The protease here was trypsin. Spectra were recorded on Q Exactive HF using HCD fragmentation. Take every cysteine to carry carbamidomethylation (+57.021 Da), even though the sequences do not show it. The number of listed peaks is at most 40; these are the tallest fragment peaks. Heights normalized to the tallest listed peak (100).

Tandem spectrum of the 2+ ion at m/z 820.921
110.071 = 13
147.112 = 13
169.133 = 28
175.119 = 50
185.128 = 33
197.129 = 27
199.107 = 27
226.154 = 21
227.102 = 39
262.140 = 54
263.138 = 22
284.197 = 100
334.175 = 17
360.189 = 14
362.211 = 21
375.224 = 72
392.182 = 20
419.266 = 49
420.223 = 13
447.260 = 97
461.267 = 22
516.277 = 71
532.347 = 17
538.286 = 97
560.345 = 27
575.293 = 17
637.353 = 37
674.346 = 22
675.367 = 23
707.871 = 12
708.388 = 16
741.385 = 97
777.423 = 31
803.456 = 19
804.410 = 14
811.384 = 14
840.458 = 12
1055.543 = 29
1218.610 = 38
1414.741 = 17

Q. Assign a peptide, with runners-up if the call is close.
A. {"PEPVYTNVPQPGNTK": "almost certain"}

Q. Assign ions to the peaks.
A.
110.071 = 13 none
147.112 = 13 y(1)
169.133 = 28 none
175.119 = 50 none
185.128 = 33 none
197.129 = 27 none
199.107 = 27 a(2)
226.154 = 21 none
227.102 = 39 b(2)
262.140 = 54 none
263.138 = 22 none
284.197 = 100 none
334.175 = 17 none
360.189 = 14 internal PVY
362.211 = 21 none
375.224 = 72 none
392.182 = 20 none
419.266 = 49 none
420.223 = 13 none
447.260 = 97 none
461.267 = 22 none
516.277 = 71 y(5)
532.347 = 17 none
538.286 = 97 none
560.345 = 27 none
575.293 = 17 none
637.353 = 37 none
674.346 = 22 internal PVYTNV
675.367 = 23 none
707.871 = 12 y(13) 2+
708.388 = 16 none
741.385 = 97 y(7)
777.423 = 31 none
803.456 = 19 none
804.410 = 14 none
811.384 = 14 none
840.458 = 12 y(8)
1055.543 = 29 y(10)
1218.610 = 38 y(11)
1414.741 = 17 y(13)

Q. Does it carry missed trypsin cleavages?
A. There are none.